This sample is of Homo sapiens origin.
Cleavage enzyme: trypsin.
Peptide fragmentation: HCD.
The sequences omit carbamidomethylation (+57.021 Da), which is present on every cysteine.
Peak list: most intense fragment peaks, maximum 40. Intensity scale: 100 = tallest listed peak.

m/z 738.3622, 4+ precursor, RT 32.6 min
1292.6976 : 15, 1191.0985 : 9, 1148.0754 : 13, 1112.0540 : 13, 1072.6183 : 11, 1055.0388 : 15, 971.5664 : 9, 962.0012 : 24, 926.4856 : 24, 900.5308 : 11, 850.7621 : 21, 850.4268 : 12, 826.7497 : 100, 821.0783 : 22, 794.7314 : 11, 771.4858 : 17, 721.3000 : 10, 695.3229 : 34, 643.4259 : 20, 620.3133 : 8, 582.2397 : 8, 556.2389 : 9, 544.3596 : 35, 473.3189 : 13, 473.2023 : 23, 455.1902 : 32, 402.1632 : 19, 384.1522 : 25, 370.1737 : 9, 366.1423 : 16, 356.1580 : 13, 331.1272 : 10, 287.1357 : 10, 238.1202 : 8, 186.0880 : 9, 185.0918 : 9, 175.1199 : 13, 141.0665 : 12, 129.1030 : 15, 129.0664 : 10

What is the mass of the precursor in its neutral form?
2949.420 Da, the result of (m/z minus 1.00728) times 4.

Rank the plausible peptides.
AGGTDAPSANGEAGGESTKGYTAEQVAAVKR
How sure: confident, 99%
Other contenders: none

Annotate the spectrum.
* 826.7497 = y25+++
* 544.3596 = y5
* 455.1902 = b6-H2O
* 384.1522 = b5-H2O
* 926.4856 = y18++
* 962.0012 = y19++
* 473.2023 = b6
* 850.7621 = y26+++ isotope
* 643.4259 = y6
* 402.1632 = b5
* 771.4858 = y7
* 1055.0388 = y21++
* 1292.6976 = y12
* 473.3189 = y4
* 175.1199 = y1
* 1112.0540 = y22++
* 850.4268 = y26+++
* 1072.6183 = y10
* 900.5308 = y8
* 287.1357 = b4
* 331.1272 = internal-GGTD
* 129.0664 = b2
* 185.0918 = internal-PS
* 971.5664 = y9
* 370.1737 = internal-PSAN
* 556.2389 = internal-PSANGE
* 186.0880 = b3
* 1191.0985 = y24++

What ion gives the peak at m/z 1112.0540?
The signal at m/z 1112.0540 is annotated y22++: the last 22 residues (NGEAGGESTKGYTAEQVAAVKR), charge 2+.

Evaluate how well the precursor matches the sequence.
The theoretical value, m/z 738.3589, yields a relative error of +4.5 ppm.

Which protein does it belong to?
DnaJ homolog subfamily B member 12 (DNAJB12, Q9NXW2), residues 74 to 104.